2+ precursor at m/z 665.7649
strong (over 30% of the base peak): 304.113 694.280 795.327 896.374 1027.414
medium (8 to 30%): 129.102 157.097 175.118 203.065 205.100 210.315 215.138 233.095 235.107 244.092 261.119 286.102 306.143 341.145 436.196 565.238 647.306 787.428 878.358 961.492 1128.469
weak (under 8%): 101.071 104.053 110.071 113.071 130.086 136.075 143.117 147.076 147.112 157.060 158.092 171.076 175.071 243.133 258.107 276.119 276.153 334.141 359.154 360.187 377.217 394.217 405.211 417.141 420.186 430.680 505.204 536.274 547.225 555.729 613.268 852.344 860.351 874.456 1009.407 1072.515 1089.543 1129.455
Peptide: SDTMTTEEC[Carbamidomethyl]TR
Confidence: 99%
PTMs: carbamidomethylation on C9
Elemental formula: C49H83N15O24S2
Precursor error: -1.8 ppm
Intensity explained: 60%
Cleavages seen: 8 of 10
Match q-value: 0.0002
Protein: Septin (LOC116306963, A0A6P8IZJ3)
Residues: 177-187
Precursor neutral mass: 1329.515 Da
Peaks accounted for: [(175.12, "y1"), (436.20, "y3"), (565.24, "y4"), (694.28, "y5"), (795.33, "y6"), (896.37, "y7"), (1027.41, "y8"), (1128.47, "y9"), (203.07, "b2"), (304.11, "b3"), (158.09, "y1-17"), (547.23, "y4-18"), (878.36, "y7-18"), (1009.41, "y8-18"), (505.20, "y8-18(2+)"), (555.73, "y9-18(2+)"), (286.10, "b3-18"), (417.14, "b4-18"), (175.07, "a2"), (276.12, "a3"), (205.10, "TM-28 internal"), (233.10, "TM internal"), (334.14, "TMT internal"), (104.05, "imm M")]
Likely interfering peptide: LEQSSPQSTGAVK (2+, m/z 666.34): y1 147.11, b2 243.13, y8 787.43, y9 874.46, y10 961.49, y11 1089.54

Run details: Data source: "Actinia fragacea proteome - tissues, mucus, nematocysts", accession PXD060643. Sample species: Actinia fragacea. Recorded for this sample: material: nematocysts; extract: SDT buffer protein extract, trypsin digest. The proteins were cleaved with trypsin. Instrument: Q Exactive HF.